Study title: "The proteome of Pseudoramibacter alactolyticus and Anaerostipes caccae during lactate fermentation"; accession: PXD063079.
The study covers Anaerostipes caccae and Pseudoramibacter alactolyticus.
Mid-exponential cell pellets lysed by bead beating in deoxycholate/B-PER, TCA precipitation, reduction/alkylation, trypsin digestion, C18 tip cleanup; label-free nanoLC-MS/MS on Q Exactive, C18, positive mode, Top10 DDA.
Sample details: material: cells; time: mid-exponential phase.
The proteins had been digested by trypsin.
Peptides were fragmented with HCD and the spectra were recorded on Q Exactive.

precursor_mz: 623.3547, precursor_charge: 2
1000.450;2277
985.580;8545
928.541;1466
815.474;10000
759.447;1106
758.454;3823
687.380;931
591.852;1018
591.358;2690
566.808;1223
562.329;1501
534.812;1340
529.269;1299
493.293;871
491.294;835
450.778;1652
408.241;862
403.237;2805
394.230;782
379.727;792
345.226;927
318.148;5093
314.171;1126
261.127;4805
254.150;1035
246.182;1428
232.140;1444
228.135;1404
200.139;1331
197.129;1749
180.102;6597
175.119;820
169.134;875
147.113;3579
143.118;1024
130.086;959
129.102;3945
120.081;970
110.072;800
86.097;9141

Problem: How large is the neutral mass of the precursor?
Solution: It comes to 1244.695 Da, via (m/z − 1.00728) × 2.

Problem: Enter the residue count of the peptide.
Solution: 12 amino acid residues.

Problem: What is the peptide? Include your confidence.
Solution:
- IM[+15.9949]GIGPVASTRK (prob. 99%)

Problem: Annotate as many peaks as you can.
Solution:
- y1 +K, 147.113
- y4 +STR, 491.294
- y5 +A, 562.329
- y7 +PV, 758.454
- y7(2+), 379.727
- y8 +G, 815.474
- y8(2+), 408.241
- y10 +GI, 985.580
- y10(2+), 493.293
- y11(2+) +M[+15.9949], 566.808
- b2 +IM[+15.9949], 261.127
- b3 +G, 318.148
- y1-18, 129.102
- y1-17, 130.086
- y11-64(2+), 534.812
- b2-64, 197.129
- b3-64, 254.150
- prec-64(2+), 591.358
- int. GIG, 228.135
- immonium L/I, 86.097

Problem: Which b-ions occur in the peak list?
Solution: b2 and b3.

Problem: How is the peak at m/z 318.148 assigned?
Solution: m/z 318.148 is labelled b3, which refers to the first 3 residues (IMG), charge 1+.

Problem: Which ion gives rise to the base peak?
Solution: The peak at m/z 815.474 comes from y8, that is, the last 8 residues (GPVASTRK), charge 1+.